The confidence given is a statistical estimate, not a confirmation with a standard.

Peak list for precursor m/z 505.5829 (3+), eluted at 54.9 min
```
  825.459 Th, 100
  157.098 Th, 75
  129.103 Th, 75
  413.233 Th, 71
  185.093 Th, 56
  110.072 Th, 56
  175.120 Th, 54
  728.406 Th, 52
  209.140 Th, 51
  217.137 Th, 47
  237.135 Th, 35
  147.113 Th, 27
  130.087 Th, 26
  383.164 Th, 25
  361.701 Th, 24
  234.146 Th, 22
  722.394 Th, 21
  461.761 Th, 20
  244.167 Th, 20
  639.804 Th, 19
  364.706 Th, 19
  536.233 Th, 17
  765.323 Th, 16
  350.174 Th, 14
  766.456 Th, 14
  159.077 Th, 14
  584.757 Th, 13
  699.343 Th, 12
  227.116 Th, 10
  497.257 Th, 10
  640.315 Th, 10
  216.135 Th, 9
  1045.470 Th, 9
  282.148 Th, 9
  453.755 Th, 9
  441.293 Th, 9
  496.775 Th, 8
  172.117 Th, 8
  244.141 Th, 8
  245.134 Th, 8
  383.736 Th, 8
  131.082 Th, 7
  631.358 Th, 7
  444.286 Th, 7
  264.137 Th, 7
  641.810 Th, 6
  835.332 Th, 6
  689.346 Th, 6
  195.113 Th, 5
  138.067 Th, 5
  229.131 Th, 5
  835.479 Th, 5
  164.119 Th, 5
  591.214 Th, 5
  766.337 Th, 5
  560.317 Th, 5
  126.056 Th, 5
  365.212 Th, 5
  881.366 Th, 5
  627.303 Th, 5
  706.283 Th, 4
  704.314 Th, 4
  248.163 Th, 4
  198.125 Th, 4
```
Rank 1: HVMTSDRDEPLSK
Conf.: 99%
Calculated mass: 1513.7195 Da; Cleavages seen: 6 of 12; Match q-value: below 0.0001; From protein: Protein angel homolog 2 (Angel2, Q8K1C0); Precursor neutral mass: 1513.727 Da
Ion assignments: 147.11 is y1, 234.15 is y2, 444.29 is y4, 639.80 is y11++, 689.35 is y12++, 237.14 is b2, 536.23 is b9++, 584.76 is b10++, 129.10 is y1-H2O, 130.09 is y1-NH3, 216.14 is y2-H2O, 209.14 is a2, 110.07 is imm. H

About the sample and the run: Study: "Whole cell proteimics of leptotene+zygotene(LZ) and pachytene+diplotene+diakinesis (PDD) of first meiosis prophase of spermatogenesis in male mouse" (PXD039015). Species: Mus musculus. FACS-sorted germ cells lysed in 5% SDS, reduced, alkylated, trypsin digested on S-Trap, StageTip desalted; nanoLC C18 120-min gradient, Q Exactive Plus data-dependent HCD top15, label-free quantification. Digested with trypsin. MS/MS on Q Exactive Plus, fragmentation by HCD.